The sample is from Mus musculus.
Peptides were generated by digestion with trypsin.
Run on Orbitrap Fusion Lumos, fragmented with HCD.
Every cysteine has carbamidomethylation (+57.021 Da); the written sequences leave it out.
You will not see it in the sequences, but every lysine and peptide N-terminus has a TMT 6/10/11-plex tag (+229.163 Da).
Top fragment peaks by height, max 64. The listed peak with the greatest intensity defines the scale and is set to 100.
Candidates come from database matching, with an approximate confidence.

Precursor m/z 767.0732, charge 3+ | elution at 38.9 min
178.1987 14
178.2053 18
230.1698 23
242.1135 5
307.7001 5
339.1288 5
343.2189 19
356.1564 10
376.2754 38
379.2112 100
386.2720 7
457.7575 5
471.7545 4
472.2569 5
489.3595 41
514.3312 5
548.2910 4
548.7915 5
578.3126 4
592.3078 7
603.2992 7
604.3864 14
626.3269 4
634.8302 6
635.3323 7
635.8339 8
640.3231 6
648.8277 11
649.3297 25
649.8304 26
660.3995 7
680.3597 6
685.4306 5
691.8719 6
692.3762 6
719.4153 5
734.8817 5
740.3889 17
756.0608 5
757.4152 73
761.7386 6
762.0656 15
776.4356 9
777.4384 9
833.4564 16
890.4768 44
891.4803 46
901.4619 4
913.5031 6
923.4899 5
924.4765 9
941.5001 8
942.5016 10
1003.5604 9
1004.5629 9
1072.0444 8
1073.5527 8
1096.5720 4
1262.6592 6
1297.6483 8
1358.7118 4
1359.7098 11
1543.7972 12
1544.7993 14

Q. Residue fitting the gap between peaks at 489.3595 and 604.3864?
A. The peaks are 115.0269 apart, matching aspartate (D) with residue mass 115.0269.

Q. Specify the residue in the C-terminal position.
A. K, that is, lysine.

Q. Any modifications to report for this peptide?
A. None.

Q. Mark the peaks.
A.
- 376.2754: y1
- 489.3595: y2
- 604.3864: y3
- 719.4153: y4
- 776.4356: y5
- 833.4564: y6
- 890.4768: y7
- 1003.5604: y8
- 1358.7118: y12
- 386.2720: b1
- 514.3312: b2
- 757.4152: b4
- 379.2112: b4(2+)
- 941.5001: b6
- 548.2910: b8(2+)
- 648.8277: b10(2+)
- 740.3889: b4-17
- 923.4899: b6-18
- 924.4765: b6-17
- 913.5031: a6
- 242.1135: int SPG
- 356.1564: int PGSN
- 230.1698: cleaved tag
- 548.7915: b8(2+) iso1
- 891.4803: y7 iso1
- 1004.5629: y8 iso1

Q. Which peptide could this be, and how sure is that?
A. RQQDPSPGSNLGGGDDLK
ID confidence: 99%

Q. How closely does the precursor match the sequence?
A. Theory gives m/z 767.0729; the error is then +0.3 ppm.

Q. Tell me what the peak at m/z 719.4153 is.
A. The peak at m/z 719.4153 belongs to y4, i.e. the last 4 residues (DDLK), charge 1+.